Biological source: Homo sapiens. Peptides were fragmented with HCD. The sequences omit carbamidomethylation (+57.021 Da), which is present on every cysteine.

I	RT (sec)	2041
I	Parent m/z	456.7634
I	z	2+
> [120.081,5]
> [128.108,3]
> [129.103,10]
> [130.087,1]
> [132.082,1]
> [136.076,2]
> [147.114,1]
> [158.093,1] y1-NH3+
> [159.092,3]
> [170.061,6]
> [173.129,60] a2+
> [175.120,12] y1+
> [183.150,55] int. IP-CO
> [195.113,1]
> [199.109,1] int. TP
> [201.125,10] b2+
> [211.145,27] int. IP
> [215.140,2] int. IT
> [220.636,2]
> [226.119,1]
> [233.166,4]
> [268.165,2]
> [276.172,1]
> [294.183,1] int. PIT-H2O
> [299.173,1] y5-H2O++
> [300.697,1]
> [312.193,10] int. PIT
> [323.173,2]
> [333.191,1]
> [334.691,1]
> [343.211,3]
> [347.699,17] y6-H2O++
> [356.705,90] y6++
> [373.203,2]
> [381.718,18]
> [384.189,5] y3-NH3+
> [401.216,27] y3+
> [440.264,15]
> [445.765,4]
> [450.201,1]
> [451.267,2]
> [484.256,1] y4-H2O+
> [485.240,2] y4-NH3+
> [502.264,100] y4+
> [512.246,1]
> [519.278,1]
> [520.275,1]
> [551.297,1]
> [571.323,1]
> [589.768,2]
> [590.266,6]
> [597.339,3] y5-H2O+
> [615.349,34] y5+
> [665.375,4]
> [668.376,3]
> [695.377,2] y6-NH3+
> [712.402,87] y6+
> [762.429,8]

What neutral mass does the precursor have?
911.512 Da, from (m/z − 1.00728) × 2.

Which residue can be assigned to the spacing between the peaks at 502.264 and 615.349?
A residue mass of 113.084, that of leucine or isoleucine (L/I), matches the observed gap of 113.085.

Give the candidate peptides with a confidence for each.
{"SIPITPER": "high, 99%"}

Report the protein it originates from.
Eukaryotic translation initiation factor 3 subunit A (EIF3A, Q14152), residues 328 to 335.